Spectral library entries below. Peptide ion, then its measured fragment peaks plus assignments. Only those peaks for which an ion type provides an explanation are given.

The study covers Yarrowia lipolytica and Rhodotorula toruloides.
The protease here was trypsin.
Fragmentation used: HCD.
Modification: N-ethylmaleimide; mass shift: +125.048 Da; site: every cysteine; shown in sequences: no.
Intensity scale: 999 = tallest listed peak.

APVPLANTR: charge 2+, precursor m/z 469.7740
141.1011 144 a2
169.0961 280 b2
169.1322 54 internal-PV-28
175.1175 21 y1
183.1478 22 internal-PL-28
197.1273 37 internal-PV
211.1433 15 internal-PL
240.1699 20 a3
268.1644 119 b3
336.1944 304 y6^2
385.7286 34 y7^2
390.2095 10 y3
461.2455 63 y4
574.3305 61 y5
654.3552 18 y6-17
671.3823 999 y6
770.4511 120 y7
867.5017 10 y8
Match probability: 99%

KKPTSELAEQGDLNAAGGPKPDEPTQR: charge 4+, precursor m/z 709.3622
129.1014 87 b2^2
175.1180 27 y1
201.0866 36 internal-AE
226.1544 37 internal-KP
257.1968 61 b2
392.7316 48 b7^2
415.1816 37 internal-PTSE
421.7033 23 y7^2
428.2501 78 b8^2
492.7717 125 b9^2
501.2810 152 y4
528.2663 36 internal-PTSEL
556.8008 150 b10^2
562.7921 24 y10^2
585.3111 33 b11^2
591.2997 142 y11^2
599.2996 26 internal-PTSELA
617.6389 34 y18^3
626.8179 206 y12^2
630.3201 122 y5
642.8264 90 b12^2
662.3365 228 y13^2
671.3717 69 b6
699.3671 29 b13^2
704.8603 28 precursor-18^4
705.1074 87 precursor-17^4
705.3597 30 precursor-17^4 13C
719.3577 375 y14^2
756.3864 26 b14^2
775.9000 259 y15^2
784.4570 110 b7
791.9077 27 b15^2
833.4138 215 y16^2
842.3998 169 y7
853.4130 51 y17-17^2
855.4930 154 b8
860.0857 56 y25^3
861.9243 999 y17^2
916.9502 40 y18-18^2
917.4399 265 y18-17^2
925.9534 387 y18^2
981.4717 93 y19-18^2
984.5342 151 b9
990.4758 234 y19^2
1017.4813 38 y20-17^2
1025.9923 124 y20^2
1067.5482 37 y9
1124.5732 30 y10
1181.5873 73 y11
1252.6293 36 y12
1284.6456 24 b12
Match probability: 99%

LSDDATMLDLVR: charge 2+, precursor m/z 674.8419
173.1274 257 a2
175.1178 123 y1
201.1220 234 b2
203.0645 42 internal-SD
274.1871 64 y2
298.1390 83 b3-18
316.1497 74 b3
318.0927 141 internal-SDD
387.2706 174 y3
389.1297 145 internal-SDDA
431.1760 89 b4
474.2207 68 a5
502.2183 72 b5
502.2980 248 y4
565.7788 112 y10-18^2
585.2527 74 b6-18
609.2904 52 y11-18^2
615.3812 382 y5
665.8347 102 precursor-18^2
746.4223 635 y6
847.4688 999 y7
900.4935 63 y8-18
918.5059 480 y8
962.4156 50 b9
1033.5361 319 y9
1130.5535 59 y10-18
1148.5596 884 y10
1217.5736 81 y11-18
1235.5927 512 y11
Match probability: 99%

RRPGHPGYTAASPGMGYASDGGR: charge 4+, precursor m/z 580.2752
136.0755 381 imm(Y)
155.0814 45 internal-PG
175.1190 328 y1
289.1623 209 y3
404.1913 81 y4
469.2412 53 b14^3
491.2231 476 y5
531.9307 110 b16^3
534.2353 291 y11^2
547.2882 160 b10^2
562.2615 606 y6
575.7756 140 precursor-18^4
582.8073 299 b11^2
617.3194 527 b12-18^2
626.3234 602 b12^2
703.3617 999 b14^2
725.3242 189 y7
768.8816 243 b15^2
782.3474 421 y8
788.8751 65 b16-17^2
797.3929 987 b16^2
878.9214 167 b17^2
970.4116 139 y10
Match probability: 99%

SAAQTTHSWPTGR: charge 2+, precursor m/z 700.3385
110.0703 181 imm(H)
159.0744 220 b2
430.2382 873 y4
585.7910 268 y10^2
616.3192 497 y5
621.3005 668 y11^2
691.3315 939 precursor-18^2
691.8201 273 precursor-17^2
703.3479 930 y6
784.3592 271 b8
840.4091 853 y7
941.4594 662 y8
970.4433 241 b9
1042.5071 999 y9
Match probability: 99%

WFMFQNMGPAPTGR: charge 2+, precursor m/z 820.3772
120.0809 175 imm(F)
175.1188 153 y1
306.1613 516 a2
334.1562 847 b2
430.2439 587 y4
465.1977 228 b3
598.3326 423 y6
655.3549 999 y7
786.4003 550 y8
811.8690 617 precursor-17^2
900.4392 875 y9
1028.5004 600 y10
1175.5680 920 y11
1306.6091 966 y12
Match probability: 99%